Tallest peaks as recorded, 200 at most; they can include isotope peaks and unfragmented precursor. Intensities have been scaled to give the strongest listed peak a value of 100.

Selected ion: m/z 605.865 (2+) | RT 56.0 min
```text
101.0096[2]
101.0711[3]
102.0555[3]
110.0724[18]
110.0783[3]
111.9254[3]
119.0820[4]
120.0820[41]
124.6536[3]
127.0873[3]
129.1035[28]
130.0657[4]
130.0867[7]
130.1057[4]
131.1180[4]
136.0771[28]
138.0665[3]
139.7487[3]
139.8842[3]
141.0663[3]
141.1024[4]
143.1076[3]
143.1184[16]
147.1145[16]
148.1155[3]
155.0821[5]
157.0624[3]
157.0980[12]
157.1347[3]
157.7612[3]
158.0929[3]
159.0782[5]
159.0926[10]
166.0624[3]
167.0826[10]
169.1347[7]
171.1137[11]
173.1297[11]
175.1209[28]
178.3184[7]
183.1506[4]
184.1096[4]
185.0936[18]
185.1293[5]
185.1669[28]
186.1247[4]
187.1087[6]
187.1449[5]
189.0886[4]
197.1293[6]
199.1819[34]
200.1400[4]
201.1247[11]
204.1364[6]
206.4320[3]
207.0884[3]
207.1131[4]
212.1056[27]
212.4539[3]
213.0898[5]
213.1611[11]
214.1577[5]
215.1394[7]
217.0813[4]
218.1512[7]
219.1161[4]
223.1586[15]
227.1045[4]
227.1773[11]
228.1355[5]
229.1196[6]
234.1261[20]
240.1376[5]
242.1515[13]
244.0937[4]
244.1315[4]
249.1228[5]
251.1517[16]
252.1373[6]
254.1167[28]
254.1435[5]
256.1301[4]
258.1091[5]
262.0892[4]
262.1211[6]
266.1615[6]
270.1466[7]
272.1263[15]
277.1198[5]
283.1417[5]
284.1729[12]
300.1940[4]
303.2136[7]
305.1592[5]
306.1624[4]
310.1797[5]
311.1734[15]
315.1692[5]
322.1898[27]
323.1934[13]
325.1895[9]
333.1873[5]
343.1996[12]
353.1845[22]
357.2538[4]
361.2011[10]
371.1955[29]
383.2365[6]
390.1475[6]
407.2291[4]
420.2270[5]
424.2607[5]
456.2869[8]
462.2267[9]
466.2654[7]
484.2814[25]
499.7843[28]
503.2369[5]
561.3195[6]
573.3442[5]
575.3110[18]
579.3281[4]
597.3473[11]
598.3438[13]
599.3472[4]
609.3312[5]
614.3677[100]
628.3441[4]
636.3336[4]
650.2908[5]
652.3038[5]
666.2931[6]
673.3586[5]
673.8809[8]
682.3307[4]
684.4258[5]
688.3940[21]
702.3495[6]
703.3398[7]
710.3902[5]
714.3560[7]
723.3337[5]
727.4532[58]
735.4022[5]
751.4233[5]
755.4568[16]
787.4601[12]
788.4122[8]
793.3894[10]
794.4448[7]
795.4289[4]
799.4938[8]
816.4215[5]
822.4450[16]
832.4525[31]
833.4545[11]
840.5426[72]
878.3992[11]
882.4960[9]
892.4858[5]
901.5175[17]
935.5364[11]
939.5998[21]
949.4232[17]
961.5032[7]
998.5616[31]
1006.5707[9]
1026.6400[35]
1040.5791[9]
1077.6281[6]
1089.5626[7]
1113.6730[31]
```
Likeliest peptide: PSSVIIPTAIGR
Confidence: 99%
Not ruled out: -
Modified residues: none
Chemical formula: C54H95N15O16
Monoisotopic mass: 1209.7081 Da
Bonds covered: 7 of 11
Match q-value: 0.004
Observed mass: 1209.715 Da
Peptide ends: one end was not made by the enzyme
Order taken from the database: P7-G11
Peak identities: y1 at 175.1209; y6 at 614.3677; y7 at 727.4532; y8 at 840.5426; y9 at 939.5998; y10 at 1026.6400; y11 at 1113.6730; b2 at 185.0936; b3 at 272.1263; b4 at 371.1955; b5 at 484.2814; y1-17 at 158.0929; b2-18 at 167.0826; b3-18 at 254.1167; b4-18 at 353.1845; b5-18 at 466.2654; a2 at 157.0980; a3 at 244.1315; a4 at 343.1996; a5 at 456.2869; prec-17(2+) at 597.3473; internal AIG at 242.1515; internal PTA-18 at 252.1373; internal PTA at 270.1466; internal SVI at 300.1940

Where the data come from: Digestion enzyme: trypsin. Acquisition: HCD on Orbitrap Fusion Lumos.